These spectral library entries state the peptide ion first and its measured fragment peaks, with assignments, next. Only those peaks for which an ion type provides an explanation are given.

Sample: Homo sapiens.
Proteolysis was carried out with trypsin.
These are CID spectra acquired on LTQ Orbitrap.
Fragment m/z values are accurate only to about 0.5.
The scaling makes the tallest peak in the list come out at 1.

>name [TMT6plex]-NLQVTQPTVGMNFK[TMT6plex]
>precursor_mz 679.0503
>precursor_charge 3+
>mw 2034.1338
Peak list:
1211.7  0.02 [b9 iso1],
1210.7  0.03 [b9],
1123.6  0.10 [y8 iso1],
1122.5  0.12 [y8],
1111.5  0.02 [b8],
1106.5  0.03 [y8-NH3 iso1],
1105.5  0.05 [y8-NH3],
925.4  0.02 [y6 iso1],
924.4  0.03 [y6],
913.4  0.44 [b6],
830.8  0.48 [b13^2],
826.4  0.22 [y5 iso1],
825.3  0.45 [y5],
809.3  0.03 [y5-NH3 iso1],
808.3  0.08 [y5-NH3],
786.4  0.02 [b5 iso1],
785.4  0.05 [b5],
769.4  0.05 [y4 iso1],
768.3  0.08 [y4],
700.0  0.09 [b11^2],
685.3  0.05 [b4 iso1],
684.3  0.10 [b4],
667.7  0.24 [y10-NH3^2 or y10-H2O^2],
638.3  0.07 [y3 iso1],
637.3  0.19 [y3],
634.7  0.34 [b10^2],
605.8  0.10 [b9^2],
597.1  1.00 [b9-H2O^2],
586.4  0.04 [b3 iso1],
585.2  0.09 [b3],
562.1  0.59 [y8^2],
556.2  0.03 [b8^2],
553.2  0.24 [y8-NH3^2 or y8-H2O^2],
524.4  0.04 [y2 iso1],
523.4  0.17 [y2],
393.4  0.09 [b5^2],
377.1  0.06 [y1 iso1],
376.2  0.24 [y1]
Chance of being right: 0.99

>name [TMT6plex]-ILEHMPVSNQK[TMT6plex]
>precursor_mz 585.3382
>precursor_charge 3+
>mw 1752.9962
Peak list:
902.5  0.13 [y6 iso1],
901.5  0.30 [y6],
854.4  0.15 [b5 iso1],
853.4  0.60 [b5],
805.3  0.02 [y5 iso1],
804.3  0.05 [y5],
722.5  0.36 [b4],
625.8  0.05 [b9^2],
619.4  0.04 [y3 iso1],
618.3  0.11 [y3],
616.8  0.03 [b9-H2O^2],
579.6  0.23 [precursor-H2O^3],
559.9  0.08 [b8-H2O^2],
557.3  0.02 [a3],
525.5  0.25 [b7^2],
516.9  0.26 [y7^2],
505.2  0.02 [y2 iso1],
504.3  0.07 [y2],
475.7  0.08 [b6^2],
456.3  0.04 [b2],
451.3  1.00 [y6^2],
442.7  0.15 [y6-NH3^2 or y6-H2O^2],
427.3  0.26 [b5^2],
377.1  0.02 [y1 iso1],
376.3  0.10 [y1],
361.8  0.48 [b4^2],
343.3  0.03 [b1]
Chance of being right: 0.99